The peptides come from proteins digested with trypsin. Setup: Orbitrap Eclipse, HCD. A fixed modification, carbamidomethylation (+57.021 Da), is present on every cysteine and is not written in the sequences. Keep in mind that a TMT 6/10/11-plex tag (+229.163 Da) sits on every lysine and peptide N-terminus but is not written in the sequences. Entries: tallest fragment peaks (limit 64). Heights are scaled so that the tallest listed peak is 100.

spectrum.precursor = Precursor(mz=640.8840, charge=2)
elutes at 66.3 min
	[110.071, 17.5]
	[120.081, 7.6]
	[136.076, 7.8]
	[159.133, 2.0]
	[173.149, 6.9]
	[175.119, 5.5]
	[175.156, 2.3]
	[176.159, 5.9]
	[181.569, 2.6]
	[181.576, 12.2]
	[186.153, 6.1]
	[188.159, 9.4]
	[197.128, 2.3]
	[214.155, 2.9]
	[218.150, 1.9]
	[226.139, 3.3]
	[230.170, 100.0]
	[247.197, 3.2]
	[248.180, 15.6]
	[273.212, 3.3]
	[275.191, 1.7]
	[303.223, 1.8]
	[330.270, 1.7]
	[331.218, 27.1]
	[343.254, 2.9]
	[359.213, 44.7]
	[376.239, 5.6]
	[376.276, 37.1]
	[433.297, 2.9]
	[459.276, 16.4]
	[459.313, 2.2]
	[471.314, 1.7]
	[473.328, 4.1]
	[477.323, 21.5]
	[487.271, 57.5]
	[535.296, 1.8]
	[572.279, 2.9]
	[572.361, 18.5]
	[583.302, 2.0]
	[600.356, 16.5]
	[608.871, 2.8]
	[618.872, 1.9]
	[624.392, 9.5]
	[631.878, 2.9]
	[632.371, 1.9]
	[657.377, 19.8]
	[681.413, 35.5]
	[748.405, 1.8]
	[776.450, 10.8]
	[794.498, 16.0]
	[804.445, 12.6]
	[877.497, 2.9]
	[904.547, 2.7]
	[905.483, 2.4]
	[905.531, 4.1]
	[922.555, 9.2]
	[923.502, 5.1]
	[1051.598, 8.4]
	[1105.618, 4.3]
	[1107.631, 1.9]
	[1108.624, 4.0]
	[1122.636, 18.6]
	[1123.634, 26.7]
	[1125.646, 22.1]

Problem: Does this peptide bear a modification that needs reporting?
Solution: No, nothing to report.

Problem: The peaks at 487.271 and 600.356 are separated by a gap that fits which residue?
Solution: Spacing 113.085 -> leucine or isoleucine (L/I), residue mass 113.084.

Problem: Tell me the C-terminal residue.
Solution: Lysine, i.e. K.

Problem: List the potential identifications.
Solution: EQIGFTK
ID confidence: very high
Other possibilities: none in contention

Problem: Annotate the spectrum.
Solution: 120.081 -> immonium F | 230.170 -> whole tag | 331.218 -> a1 | 359.213 -> b1 | 376.276 -> y1 | 459.276 -> a2 | 459.313 -> y2-H2O | 477.323 -> y2 | 487.271 -> b2 | 572.361 -> a3 | 600.356 -> b3 | 624.392 -> y3 | 631.878 -> p-H2O(2+) | 632.371 -> p-NH3(2+) | 657.377 -> b4 | 681.413 -> y4 | 776.450 -> a5 | 794.498 -> y5 | 804.445 -> b5 | 904.547 -> y6-H2O | 905.531 -> y6-NH3 | 922.555 -> y6